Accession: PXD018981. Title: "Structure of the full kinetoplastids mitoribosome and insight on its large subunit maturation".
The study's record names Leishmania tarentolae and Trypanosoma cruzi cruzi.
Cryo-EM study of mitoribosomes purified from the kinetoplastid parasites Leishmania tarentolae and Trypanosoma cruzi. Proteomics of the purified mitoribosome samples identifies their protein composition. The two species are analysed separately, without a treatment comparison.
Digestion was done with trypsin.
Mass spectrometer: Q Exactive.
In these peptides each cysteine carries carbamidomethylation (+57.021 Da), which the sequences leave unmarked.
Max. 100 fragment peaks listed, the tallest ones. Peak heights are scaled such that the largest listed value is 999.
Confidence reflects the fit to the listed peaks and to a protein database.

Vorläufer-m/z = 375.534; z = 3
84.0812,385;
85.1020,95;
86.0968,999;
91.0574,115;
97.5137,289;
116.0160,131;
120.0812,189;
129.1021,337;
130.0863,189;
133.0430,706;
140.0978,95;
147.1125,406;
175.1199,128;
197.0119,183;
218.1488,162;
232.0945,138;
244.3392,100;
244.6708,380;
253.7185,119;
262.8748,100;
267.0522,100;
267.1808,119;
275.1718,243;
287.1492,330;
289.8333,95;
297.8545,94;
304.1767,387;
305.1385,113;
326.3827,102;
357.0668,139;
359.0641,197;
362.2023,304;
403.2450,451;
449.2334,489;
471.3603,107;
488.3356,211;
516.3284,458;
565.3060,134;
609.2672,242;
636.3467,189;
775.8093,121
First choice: FRVLCSSGAK
ID confidence: 0.99
PTMs: only the fixed ones
Elemental formula: C48H81N15O14S
Matched intensity: 68%
Backbone bonds with an ion: 8 of 9
Measured neutral mass: 1123.580 Da
Residues the ladder does not order: F1-R2
Annotation:
86.10 → imm(L/I)
133.04 → imm(C(cam))
449.23 → y5
516.33 → b4
403.25 → b3
147.11 → y1
304.18 → b2
84.08 → imm(K-NH3)
129.10 → y1-H2O
287.15 → b2-NH3
362.20 → y4
275.17 → y3
609.27 → y6
488.34 → a4
120.08 → imm(F)
130.09 → y1-NH3
218.15 → y2
232.09 → int SSG
305.14 → y6++